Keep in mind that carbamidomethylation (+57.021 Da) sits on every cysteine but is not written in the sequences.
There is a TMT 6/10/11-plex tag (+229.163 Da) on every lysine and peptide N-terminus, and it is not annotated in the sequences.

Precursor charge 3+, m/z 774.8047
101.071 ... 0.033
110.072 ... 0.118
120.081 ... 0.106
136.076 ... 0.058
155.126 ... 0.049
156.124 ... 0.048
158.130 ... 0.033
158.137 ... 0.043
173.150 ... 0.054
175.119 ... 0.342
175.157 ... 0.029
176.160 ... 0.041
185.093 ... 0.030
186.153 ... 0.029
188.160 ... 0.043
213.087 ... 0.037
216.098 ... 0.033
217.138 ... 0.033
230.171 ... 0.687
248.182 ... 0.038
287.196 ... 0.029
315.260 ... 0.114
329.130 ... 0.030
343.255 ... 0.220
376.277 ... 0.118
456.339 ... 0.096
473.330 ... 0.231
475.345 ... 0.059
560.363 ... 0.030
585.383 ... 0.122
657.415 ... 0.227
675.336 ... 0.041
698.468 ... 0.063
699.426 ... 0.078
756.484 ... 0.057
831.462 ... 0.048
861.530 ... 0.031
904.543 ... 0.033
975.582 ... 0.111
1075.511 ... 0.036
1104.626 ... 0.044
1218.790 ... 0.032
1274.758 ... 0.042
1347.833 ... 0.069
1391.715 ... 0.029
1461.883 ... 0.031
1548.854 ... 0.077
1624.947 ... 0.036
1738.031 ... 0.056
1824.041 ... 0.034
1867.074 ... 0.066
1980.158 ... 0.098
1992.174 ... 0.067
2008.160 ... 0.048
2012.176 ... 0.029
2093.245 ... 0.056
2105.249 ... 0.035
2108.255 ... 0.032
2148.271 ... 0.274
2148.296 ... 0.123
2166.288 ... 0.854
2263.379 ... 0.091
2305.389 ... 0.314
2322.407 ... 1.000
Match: LIELYKEAGISKDR (confident, 99%)
Molecular formula: C97[13C]12H183N22[15N]3O29 | Precursor error: -0.2 ppm
Peak labels: 175.119 -> y1, 904.543 -> y6, 975.582 -> y7, 1104.626 -> y8, 1461.883 -> y9, 1624.947 -> y10, 1738.031 -> y11, 1867.074 -> y12, 1980.158 -> y13, 343.255 -> b1, 456.339 -> b2, 585.383 -> b3, 698.468 -> b4, 861.530 -> b5, 1218.790 -> b6, 1347.833 -> b7, 2148.296 -> b13, 315.260 -> a1, 2322.407 -> parent, 136.076 -> imm Y, 230.171 -> tag ion

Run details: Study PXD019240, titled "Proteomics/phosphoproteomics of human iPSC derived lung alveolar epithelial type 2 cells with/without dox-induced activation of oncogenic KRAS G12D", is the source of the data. The specimen is from Homo sapiens. Recorded for this sample: strain: iPSC line with NKX2-1 GFP and SFTPC tdTomato reporters; material: iPSC-derived alveolar epithelial type 2 cells; genotype: doxycycline-inducible KRAS G12D in AAVS1; extract: whole proteome; tmt mix: doxycycline vs vehicle. The digestion used trypsin. Mass spectrometer used: Q Exactive HF-X. Where isotope peaks gave a fragment's charge, it was converted to its singly charged m/z.